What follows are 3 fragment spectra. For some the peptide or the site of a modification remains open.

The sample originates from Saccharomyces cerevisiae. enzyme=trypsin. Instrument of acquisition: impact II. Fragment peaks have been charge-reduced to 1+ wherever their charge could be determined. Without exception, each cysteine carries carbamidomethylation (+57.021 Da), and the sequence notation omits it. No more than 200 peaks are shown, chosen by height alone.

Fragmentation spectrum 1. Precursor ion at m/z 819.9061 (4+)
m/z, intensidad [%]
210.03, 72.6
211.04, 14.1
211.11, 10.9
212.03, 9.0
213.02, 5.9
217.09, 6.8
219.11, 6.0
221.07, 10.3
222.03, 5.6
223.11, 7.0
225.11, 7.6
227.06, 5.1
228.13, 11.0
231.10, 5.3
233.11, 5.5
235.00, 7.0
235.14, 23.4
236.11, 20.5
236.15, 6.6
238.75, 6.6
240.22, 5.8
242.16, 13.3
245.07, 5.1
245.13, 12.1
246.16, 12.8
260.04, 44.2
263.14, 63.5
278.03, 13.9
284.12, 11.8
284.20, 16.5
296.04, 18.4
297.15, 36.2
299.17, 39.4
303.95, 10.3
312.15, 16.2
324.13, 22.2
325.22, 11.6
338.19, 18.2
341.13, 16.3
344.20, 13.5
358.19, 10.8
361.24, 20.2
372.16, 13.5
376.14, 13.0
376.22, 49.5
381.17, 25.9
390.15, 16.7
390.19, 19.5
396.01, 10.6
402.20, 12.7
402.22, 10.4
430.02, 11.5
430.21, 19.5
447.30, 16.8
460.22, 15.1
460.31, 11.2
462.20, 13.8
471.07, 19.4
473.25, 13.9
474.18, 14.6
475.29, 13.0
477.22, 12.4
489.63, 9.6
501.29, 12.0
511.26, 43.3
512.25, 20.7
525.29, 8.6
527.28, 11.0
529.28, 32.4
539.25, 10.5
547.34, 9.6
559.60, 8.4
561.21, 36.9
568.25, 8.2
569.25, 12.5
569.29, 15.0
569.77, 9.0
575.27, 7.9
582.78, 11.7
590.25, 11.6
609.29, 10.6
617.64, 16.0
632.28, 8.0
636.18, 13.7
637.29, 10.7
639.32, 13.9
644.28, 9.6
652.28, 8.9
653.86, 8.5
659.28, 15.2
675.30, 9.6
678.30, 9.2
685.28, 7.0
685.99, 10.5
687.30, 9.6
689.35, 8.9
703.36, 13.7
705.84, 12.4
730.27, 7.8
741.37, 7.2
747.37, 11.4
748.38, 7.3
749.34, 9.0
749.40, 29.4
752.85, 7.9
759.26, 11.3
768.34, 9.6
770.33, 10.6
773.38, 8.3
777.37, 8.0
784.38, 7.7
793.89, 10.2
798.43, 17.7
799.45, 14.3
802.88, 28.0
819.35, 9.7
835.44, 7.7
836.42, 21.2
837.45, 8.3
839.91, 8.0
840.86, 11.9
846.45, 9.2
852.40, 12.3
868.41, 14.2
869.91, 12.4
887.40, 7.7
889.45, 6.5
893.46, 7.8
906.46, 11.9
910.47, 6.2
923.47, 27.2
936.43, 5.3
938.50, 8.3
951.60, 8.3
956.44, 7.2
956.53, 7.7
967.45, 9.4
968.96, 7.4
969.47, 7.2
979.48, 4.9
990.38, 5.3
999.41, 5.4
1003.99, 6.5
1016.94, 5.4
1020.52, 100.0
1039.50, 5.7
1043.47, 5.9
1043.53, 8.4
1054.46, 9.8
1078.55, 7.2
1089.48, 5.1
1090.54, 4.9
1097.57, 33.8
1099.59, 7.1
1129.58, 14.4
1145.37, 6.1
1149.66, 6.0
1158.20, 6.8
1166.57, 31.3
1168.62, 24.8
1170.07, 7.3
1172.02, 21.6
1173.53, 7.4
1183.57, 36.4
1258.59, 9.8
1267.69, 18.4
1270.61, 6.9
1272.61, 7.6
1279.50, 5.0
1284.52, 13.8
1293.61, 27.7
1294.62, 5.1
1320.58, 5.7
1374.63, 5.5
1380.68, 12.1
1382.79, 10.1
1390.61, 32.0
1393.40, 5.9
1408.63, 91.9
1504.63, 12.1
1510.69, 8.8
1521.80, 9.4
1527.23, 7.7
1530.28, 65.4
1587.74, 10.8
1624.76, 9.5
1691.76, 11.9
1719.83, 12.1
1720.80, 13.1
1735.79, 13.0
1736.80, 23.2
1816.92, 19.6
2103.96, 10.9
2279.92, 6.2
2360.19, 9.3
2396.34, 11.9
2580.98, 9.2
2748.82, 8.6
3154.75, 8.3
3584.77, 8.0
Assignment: GVPFSFKDISNQEDITNISYPSSSDSVLTK at M+1
Confidence: 60%
Runners-up: nothing close
Fragment annotation: 361.24 -> y3 | 460.31 -> y4 | 547.34 -> y5 | 749.40 -> y7 | 836.42 -> y8 | 923.47 -> y9 | 1020.52 -> y10 | 1078.55 -> b10 | 1166.57 -> y11-NH3 | 1183.57 -> y11 | 1270.61 -> y12 | 1408.63 -> b26 2+

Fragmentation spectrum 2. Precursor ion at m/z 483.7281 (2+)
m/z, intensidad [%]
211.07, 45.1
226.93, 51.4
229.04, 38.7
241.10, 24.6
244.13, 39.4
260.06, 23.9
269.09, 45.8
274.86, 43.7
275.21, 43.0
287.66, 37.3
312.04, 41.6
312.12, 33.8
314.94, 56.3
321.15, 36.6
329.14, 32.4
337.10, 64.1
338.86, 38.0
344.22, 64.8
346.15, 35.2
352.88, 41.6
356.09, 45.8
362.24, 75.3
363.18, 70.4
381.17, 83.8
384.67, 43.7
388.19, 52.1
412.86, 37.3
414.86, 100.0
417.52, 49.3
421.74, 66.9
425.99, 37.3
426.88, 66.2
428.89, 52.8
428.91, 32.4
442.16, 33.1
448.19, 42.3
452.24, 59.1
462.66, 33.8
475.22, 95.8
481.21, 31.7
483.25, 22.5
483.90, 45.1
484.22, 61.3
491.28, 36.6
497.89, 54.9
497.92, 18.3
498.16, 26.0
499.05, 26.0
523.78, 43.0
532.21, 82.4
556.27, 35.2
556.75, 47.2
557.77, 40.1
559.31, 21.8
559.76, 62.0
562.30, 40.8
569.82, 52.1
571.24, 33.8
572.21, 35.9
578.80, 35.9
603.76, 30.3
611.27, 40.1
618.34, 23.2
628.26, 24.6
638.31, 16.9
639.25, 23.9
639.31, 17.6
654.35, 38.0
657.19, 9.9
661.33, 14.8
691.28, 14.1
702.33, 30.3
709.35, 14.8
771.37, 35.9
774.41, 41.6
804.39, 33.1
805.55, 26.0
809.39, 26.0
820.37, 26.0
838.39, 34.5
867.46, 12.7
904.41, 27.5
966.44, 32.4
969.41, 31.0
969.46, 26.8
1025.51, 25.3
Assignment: QEAM[+15.9949]ESKK
Confidence: 70%
Runners-up: nothing close
Fragment annotation: 275.21 -> y2 | 312.12 -> b3-NH3 | 329.14 -> b3 | 362.24 -> y3 | 475.22 -> precursor-NH3 2+ | 491.28 -> y4 | 628.26 -> b6-CH4SO | 638.31 -> y5 | 709.35 -> y6 | 820.37 -> y7-H2O | 838.39 -> y7

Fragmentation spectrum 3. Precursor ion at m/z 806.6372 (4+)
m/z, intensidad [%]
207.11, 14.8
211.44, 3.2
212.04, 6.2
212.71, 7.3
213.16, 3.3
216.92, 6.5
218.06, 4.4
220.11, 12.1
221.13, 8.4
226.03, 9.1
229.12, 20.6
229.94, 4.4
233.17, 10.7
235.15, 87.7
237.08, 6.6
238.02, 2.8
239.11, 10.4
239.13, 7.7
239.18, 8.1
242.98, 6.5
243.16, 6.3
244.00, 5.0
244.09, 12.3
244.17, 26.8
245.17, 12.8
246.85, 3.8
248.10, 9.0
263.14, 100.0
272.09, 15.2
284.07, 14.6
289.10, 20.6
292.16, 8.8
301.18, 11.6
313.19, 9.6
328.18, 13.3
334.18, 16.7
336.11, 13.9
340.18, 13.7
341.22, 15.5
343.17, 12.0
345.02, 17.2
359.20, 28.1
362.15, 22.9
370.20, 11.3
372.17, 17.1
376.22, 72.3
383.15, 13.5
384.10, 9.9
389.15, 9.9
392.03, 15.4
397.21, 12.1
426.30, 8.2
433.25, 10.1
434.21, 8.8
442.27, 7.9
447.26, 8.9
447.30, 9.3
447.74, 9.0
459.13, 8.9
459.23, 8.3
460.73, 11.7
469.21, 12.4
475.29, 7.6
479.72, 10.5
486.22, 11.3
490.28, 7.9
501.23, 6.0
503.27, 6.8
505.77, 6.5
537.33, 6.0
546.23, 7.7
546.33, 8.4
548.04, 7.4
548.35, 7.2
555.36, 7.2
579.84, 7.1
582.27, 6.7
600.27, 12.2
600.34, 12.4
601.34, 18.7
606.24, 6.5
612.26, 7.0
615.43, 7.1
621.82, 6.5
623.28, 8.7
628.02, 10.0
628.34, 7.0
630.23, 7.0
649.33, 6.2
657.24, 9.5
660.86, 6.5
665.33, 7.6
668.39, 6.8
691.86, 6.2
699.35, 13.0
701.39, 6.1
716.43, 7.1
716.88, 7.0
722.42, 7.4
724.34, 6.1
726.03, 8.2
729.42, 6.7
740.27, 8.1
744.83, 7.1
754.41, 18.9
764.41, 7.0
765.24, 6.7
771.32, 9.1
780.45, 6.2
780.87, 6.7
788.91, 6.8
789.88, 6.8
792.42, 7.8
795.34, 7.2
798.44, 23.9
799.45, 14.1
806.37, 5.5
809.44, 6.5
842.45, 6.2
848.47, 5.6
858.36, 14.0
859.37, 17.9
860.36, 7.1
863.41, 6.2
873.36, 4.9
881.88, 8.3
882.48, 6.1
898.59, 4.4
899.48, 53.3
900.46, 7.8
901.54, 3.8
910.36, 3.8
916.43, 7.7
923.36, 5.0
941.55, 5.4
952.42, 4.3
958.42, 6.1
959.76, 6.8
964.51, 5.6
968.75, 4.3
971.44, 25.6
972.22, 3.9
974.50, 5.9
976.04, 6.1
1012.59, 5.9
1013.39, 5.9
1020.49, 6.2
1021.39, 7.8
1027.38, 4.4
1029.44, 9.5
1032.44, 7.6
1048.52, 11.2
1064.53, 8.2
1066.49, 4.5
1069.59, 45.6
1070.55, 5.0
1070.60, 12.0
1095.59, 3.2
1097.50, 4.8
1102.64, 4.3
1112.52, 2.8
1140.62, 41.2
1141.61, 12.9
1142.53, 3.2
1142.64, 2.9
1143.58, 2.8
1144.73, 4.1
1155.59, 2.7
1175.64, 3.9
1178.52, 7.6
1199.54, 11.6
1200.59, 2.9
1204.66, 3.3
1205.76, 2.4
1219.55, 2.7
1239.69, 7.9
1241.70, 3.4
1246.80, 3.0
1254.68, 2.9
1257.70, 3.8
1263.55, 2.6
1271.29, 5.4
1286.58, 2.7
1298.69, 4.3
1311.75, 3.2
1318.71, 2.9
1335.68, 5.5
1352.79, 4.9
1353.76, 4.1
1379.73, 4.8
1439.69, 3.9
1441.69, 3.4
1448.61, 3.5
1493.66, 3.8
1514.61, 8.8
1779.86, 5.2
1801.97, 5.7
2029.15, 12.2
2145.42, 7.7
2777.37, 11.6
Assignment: not identified